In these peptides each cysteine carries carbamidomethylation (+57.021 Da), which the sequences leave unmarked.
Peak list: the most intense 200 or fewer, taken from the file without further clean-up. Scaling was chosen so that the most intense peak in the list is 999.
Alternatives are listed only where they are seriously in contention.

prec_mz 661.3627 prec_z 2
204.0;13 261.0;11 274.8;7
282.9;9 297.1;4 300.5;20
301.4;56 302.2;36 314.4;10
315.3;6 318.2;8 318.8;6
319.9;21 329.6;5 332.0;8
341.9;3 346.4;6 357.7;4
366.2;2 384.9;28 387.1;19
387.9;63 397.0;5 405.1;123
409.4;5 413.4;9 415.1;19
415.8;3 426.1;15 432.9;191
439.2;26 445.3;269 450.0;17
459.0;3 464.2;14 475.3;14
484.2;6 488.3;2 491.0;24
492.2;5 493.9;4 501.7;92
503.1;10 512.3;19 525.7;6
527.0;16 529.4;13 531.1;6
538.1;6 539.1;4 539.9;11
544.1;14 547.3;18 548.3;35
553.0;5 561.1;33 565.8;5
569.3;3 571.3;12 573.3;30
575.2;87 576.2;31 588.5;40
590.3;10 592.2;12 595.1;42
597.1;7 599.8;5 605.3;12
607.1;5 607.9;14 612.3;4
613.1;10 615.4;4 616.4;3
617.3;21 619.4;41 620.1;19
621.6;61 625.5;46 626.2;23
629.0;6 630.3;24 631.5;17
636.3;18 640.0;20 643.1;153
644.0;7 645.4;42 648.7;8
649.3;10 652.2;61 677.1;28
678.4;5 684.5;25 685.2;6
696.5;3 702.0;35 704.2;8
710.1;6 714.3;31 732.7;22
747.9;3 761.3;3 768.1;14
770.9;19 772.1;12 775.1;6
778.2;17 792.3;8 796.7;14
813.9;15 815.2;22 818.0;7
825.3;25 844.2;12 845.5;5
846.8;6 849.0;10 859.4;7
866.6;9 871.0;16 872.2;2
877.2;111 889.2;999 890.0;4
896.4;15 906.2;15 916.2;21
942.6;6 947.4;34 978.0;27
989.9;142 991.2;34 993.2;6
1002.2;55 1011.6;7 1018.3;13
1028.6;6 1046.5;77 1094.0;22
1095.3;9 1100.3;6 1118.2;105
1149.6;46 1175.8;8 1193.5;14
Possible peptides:
* ATFLPM[Oxidation]TVIQGK	high, 99%
Modifications: oxidation on M6 | Theoretical neutral mass: 1320.7112 Da | Mass error: -0.2 ppm | Explained intensity: 49% | Backbone bonds with an ion: 6 of 11 | Species: Trichococcus patagoniensis | Stretches of unproven order: A1-T2, P5-M6, T7-V8, I9-Q10, G11-K12
Peak identities:
| m/z | ion |
|---|---|
| 319.9 | b3 |
| 405.1 | a4 |
| 432.9 | b4 |
| 445.3 | y8 2+ or y4 |
| 501.7 | y9 2+ |
| 575.2 | y10 2+ |
| 652.2 | precursor-H2O 2+ |
| 677.1 | b6 |
| 877.2 | b8 |
| 889.2 | y8 |
| 890.0 | y8 isotope |
| 1002.2 | y9 |
| 1118.2 | b10 |
| 1149.6 | y10 |

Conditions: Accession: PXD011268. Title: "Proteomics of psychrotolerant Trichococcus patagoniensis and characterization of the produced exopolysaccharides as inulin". Sampled organism(s): Trichococcus patagoniensis. The study examines cold adaptation in the psychrotolerant bacterium Trichococcus patagoniensis, which grows best at 30 °C but can grow below 0 °C and produces exopolysaccharide in the cold. Proteomes of cells grown at 0 °C and 30 °C were compared in quadruplicate cultures. Each sample was split into 4 gel slices, and the exopolysaccharide was characterised. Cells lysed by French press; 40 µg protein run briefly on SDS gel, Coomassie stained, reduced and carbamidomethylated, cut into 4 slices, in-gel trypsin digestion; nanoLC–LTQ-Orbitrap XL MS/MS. The sample: strain: DSM 18806T; material: cells; treatment: growth at 30 °C; extract: French press lysate, in-gel tryptic digest; fraction: gel slice d. Enzymatic digestion was performed using trypsin. Peptide fragmentation: CID. Fragments were measured at unit resolution, so match them within 0.5 m/z.